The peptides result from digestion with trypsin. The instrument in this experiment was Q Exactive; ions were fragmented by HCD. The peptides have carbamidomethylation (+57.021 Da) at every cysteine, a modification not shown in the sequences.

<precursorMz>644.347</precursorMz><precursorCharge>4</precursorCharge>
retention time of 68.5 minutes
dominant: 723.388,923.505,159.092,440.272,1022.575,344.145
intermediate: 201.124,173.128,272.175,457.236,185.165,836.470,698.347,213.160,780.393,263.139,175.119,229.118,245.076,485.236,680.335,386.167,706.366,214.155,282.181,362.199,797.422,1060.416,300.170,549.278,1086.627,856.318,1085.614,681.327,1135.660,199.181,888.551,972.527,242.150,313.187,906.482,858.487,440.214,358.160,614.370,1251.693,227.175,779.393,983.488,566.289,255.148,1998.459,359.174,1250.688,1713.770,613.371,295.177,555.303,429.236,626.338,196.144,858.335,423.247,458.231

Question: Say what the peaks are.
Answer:
175.119	y1
440.272	y3
555.303	y4
626.338	y5
723.388	y6
362.199	y6 2+
836.470	y7
923.505	y8
1022.575	y9
1135.660	y10
1250.688	y11
242.150	b2
313.187	b3
698.347	b7
797.422	b8
983.488	b9
423.247	y3-NH3
706.366	y6-NH3
906.482	y8-NH3
295.177	b3-H2O
566.289	b6-H2O
680.335	b7-H2O
681.327	b7-NH3
780.393	b8-NH3
214.155	a2
173.128	internal-SL-CO
185.165	internal-LV-CO
201.124	internal-SL
213.160	internal-LV
229.118	internal-VE
245.076	internal-ED
272.175	internal-WL-CO
282.181	internal-IAP
300.170	internal-WL
344.145	internal-VED
358.160	internal-EDI
386.167	internal-PSSN
485.236	internal-PSSNV
549.278	internal-PADHK
159.092	Imm-W
1251.693	y11 13C

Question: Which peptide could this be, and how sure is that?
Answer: QIAPSSNVWLVEDIVSLPADHKR (99%)

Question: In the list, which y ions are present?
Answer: y1, y3, y4, y5, y6, y7, y8, y9, y10 and y11.

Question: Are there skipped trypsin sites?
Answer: 1, C-terminal to K22.

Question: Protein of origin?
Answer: Dolichyl-phosphate-mannose--protein mannosyltransferase (MMYC01_202351, A0A175WEC3), residues 508 to 530.